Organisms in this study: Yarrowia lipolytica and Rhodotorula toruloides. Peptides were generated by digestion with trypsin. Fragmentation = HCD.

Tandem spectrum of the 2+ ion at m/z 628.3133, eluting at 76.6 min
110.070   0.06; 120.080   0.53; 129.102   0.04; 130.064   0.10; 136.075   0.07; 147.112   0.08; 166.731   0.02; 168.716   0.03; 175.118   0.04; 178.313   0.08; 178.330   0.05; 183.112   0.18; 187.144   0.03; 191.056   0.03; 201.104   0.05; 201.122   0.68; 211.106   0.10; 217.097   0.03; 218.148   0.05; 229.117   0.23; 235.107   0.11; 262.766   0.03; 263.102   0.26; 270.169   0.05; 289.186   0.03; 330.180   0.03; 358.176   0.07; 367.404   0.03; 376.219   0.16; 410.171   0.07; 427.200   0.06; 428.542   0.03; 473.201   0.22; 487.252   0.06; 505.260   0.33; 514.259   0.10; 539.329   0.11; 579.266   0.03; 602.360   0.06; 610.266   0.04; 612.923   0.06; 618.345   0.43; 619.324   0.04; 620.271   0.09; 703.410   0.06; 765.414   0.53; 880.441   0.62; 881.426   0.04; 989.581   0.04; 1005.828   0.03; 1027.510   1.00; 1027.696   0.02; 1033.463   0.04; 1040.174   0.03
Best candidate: EVFDFLESAAK
Confidence: very strong, 99%
PTMs: none
Matched intensity: 78%
Measured neutral mass: 1254.612 Da
Residues the ladder does not order: E1-V2
Annotated peaks:
147.112: y1
218.148: y2
289.186: y3
376.219: y4
505.260: y5
618.345: y6
765.414: y7
880.441: y8
1027.510: y9
514.259: y9++
229.117: b2
129.102: y1-H2O
487.252: y5-H2O
211.106: b2-H2O
358.176: b3-H2O
473.201: b4-H2O
620.271: b5-H2O
201.122: a2
235.107: int FD-CO
263.102: int FD
410.171: int FDF
120.080: immonium F